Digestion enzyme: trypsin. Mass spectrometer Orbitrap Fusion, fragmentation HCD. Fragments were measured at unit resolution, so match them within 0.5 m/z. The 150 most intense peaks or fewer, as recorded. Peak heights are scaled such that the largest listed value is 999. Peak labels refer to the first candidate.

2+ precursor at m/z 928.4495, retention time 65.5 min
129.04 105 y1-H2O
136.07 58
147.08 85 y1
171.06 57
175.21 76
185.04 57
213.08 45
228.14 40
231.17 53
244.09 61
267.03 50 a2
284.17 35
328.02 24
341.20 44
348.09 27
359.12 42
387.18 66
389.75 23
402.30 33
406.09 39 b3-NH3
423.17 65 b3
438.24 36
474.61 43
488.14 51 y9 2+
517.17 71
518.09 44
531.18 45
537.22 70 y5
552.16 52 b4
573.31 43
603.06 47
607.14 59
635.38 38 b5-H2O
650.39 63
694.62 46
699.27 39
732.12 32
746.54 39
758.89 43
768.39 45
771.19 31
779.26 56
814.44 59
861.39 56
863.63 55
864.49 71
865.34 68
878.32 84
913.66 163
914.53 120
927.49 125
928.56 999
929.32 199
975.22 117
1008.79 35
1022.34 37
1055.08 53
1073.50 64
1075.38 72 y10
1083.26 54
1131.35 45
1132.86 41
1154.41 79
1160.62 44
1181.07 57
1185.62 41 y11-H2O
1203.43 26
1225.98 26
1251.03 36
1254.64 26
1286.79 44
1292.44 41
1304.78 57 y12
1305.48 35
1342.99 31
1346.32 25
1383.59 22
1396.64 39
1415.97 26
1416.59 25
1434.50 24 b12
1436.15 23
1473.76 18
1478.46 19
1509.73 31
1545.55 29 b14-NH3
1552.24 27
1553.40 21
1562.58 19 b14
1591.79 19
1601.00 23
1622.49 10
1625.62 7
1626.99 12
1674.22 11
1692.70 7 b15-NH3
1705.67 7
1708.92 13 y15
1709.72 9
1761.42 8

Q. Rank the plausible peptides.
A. M(+15.99)FQETQTPQLVDAGFK
Confidence: 98%

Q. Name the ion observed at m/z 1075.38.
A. The peak at m/z 1075.38 is y10: the last 10 residues (TPQLVDAGFK), charge 1+.